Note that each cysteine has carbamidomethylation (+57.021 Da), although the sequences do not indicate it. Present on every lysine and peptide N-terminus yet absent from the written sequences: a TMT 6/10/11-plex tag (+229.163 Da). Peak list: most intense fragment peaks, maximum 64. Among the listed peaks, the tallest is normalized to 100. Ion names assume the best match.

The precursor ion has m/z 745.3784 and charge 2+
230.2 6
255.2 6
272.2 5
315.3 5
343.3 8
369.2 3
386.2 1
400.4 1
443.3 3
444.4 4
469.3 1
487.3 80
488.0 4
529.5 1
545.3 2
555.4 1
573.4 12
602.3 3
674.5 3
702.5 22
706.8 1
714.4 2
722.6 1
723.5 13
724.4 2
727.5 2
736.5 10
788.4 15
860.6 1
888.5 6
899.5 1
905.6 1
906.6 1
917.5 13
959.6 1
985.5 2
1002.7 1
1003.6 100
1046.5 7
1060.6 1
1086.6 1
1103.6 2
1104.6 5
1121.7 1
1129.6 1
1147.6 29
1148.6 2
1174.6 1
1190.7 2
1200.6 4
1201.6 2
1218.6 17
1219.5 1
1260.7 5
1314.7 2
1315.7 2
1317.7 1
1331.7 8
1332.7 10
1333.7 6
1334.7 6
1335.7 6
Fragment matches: y2 +PR at 272.2, y4 +TN at 487.3, y5 +D at 602.3, y6 +W at 788.4, y7 +E at 917.5, y8 +E at 1046.5, y9 +T at 1147.6, b1 +I at 343.3, b2 +T at 444.4, b3 +E at 573.4, b4 +E at 702.5, b5 +W at 888.5, b6 +D at 1003.6, b7 +T at 1104.6, b8 +N at 1218.6, b9 +P at 1315.7, y2-NH3 at 255.2, y3-NH3 at 369.2, b8-H2O at 1200.6, a1 at 315.3, a4 at 674.5, precursor-H2O 2+ at 736.5, y9 isotope at 1148.6, b8 isotope at 1219.5
Peptide: ITEEWDTNPR
Estimated confidence: high, 99%
Other possibilities: none
Mods: only the fixed ones
Formula: C62[13C]4H101N16[15N]O22
Error: +0.7 ppm
Neutral mass: 1488.742 Da
Order not shown by the fragments: none

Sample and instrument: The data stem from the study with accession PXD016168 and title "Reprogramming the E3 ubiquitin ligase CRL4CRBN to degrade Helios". The biological material was derived from Homo sapiens. Proteolytic enzyme: trypsin. The instrument in this experiment was Orbitrap Fusion Lumos; ions were fragmented by CID. The fragment scans are low resolution (about ±0.5 m/z).